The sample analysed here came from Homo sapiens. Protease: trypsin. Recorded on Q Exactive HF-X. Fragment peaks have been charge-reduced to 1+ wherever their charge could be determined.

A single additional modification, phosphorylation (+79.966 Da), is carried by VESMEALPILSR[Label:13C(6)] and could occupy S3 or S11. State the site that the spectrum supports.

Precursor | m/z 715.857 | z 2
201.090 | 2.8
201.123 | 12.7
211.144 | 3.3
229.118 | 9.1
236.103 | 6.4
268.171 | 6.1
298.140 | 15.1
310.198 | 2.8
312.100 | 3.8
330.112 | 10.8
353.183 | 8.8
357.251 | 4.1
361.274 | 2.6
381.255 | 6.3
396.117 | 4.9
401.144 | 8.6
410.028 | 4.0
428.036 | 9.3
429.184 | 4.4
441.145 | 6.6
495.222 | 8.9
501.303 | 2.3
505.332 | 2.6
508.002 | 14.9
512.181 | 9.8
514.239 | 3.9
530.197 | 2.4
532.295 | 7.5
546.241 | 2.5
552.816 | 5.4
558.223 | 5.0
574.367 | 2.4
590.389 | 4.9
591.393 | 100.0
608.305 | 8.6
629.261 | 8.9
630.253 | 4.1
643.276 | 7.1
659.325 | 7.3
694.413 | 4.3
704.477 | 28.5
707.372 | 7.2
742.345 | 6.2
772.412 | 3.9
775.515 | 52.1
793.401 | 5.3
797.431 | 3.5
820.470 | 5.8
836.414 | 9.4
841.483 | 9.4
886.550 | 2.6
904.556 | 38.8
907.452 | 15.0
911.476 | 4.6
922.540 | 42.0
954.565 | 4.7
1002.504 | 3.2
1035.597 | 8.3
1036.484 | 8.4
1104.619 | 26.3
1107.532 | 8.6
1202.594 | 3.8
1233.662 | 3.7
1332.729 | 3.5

S3 is the modified position, so the peptide reads VES[Phospho]MEALPILSR[Label:13C(6)]. Placement on S3 fits y5 at 591.393, y7 at 775.515 and y8 at 904.556; placement on S11 does not.

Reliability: firm, 99%
Peak annotations: int EA 201.090, a2 201.123, int LP 211.144, b2 229.118, y2 268.171, b3-H3PO4 298.140, y3 381.255, b3 396.117, b4-H3PO4 429.184, y10-H3PO4²⁺ 552.816, b5-H3PO4 558.223, y5-NH3 574.367, y5 591.393, b6-H3PO4 629.261, y6 704.477, b7-H3PO4 742.345, y7 775.515, y8-H2O 886.550, y8 904.556, y9 1035.597, y10-H3PO4 1104.619, y10 1202.594, y11-H3PO4 1233.662